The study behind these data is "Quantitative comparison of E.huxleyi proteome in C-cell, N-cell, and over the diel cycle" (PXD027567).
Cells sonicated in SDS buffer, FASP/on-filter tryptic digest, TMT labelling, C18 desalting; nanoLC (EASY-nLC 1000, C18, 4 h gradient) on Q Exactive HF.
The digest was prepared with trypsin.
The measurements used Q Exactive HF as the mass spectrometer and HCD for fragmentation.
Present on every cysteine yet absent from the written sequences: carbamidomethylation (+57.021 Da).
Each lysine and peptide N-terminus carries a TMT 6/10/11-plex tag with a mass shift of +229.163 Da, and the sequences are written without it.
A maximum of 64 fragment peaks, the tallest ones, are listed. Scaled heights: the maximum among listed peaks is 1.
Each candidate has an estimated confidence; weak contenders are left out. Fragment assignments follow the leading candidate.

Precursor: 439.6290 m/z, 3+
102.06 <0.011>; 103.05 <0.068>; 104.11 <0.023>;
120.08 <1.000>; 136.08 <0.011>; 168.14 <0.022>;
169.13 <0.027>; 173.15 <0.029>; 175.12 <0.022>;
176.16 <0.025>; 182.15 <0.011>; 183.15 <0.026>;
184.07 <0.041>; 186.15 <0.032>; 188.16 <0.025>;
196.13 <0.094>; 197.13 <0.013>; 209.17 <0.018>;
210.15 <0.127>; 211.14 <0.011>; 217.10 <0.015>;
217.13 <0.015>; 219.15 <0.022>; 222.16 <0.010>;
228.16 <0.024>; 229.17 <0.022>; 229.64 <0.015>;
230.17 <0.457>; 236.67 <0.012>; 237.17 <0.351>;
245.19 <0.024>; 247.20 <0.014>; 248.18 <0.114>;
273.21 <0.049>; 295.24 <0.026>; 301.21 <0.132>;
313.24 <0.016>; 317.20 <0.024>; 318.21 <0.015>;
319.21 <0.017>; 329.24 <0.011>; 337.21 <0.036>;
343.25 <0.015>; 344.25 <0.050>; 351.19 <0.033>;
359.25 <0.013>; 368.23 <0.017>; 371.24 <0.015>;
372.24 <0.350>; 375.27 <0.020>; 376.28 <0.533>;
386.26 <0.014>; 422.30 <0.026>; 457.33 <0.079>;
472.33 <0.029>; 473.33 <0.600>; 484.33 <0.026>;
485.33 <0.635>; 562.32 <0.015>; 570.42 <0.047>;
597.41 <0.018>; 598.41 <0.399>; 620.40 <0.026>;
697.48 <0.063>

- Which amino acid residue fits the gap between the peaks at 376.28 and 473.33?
  Gap 97.05: proline (P), residue mass 97.05.

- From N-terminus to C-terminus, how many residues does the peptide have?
  The peptide is 8 residues long.

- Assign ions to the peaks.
  376.28 y1+; 473.33 y2+; 237.17 y2++; 620.40 y3+; 301.21 b1+; 372.24 b2+; 485.33 b3+; 598.41 b4+; 697.48 b5+; 359.25 y1-NH3+; 273.21 a1+; 344.25 a2+; 457.33 a3+; 570.42 a4+; 120.08 imm. F; 230.17 whole tag

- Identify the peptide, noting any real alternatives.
  AALIVFPK
Match confidence: very strong

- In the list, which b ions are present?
  b1, b2, b3, b4 and b5.

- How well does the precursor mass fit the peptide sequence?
  +1.4 ppm, based on a calculated m/z of 439.6284.